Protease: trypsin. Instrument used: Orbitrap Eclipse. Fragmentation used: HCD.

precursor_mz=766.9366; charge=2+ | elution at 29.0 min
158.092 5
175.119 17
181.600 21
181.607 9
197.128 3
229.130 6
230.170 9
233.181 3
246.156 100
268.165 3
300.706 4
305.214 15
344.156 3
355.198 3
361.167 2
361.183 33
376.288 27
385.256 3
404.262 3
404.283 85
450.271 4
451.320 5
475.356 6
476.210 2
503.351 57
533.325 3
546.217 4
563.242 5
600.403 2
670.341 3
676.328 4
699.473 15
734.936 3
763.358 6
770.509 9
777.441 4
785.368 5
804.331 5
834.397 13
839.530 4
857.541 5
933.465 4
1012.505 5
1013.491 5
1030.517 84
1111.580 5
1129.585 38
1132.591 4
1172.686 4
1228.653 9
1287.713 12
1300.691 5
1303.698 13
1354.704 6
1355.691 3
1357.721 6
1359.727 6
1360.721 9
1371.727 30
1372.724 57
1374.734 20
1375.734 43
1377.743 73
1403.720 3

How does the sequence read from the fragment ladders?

Precursor m/z = 766.9366, charge = 2+, neutral mass = 1531.859 Da.

y series (read from the C-terminus; start 19.018, water plus a proton):
y1 175.119: +156.101 = R
y2 246.156: +71.037 = A
y3 361.183: +115.027 = D
y4 476.210: +115.027 = D
y5 563.242: +87.032 = S
y6 676.328: +113.086 = L/I
y7 763.358: +87.030 = S
y8 834.397: +71.039 = A
y9 933.465: +99.068 = V
y10 1030.517: +97.052 = P
y11 1129.585: +99.068 = V
Delta mass, final y ion to intact peptide (MH+): 403.28 = V with the terminal +304.21

Beginning at a proton (1.007), read the b ions from the N-terminus:
b1 404.283: +403.276 = V with the terminal +304.21
b2 503.351: +99.068 = V
b3 600.403: +97.052 = P
b4 699.473: +99.070 = V
b5 770.509: +71.036 = A
b6 857.541: +87.032 = S
b? 1172.686: +315.145 = an unread stretch
b? 1287.713: +115.027 = D
Last b ion to MH+ minus water: 227.14 = a gap that may be A + R, or L/I + N, or Q + V (this step gives no order)

For the matched peptide, [TMTpro]-VVPVASLSDDAR, the calculated mass is 1531.853 Da. These steps cannot tell L from I.

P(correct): 99%
Assignments:
175.12 → y1
246.16 → y2
361.18 → y3
476.21 → y4
563.24 → y5
676.33 → y6
763.36 → y7
834.40 → y8
933.47 → y9
1030.52 → y10
1129.59 → y11
404.28 → b1
503.35 → b2
600.40 → b3
699.47 → b4
770.51 → b5
857.54 → b6
1172.69 → b9
1287.71 → b10
158.09 → y1-NH3
229.13 → y2-NH3
344.16 → y3-NH3
546.22 → y5-NH3
1012.51 → y10-H2O
1013.49 → y10-NH3
1111.58 → y11-H2O
839.53 → b6-H2O
376.29 → a1
475.36 → a2
197.13 → int(VP)
268.17 → int(PVA)
355.20 → int(PVAS)
305.21 → tag ion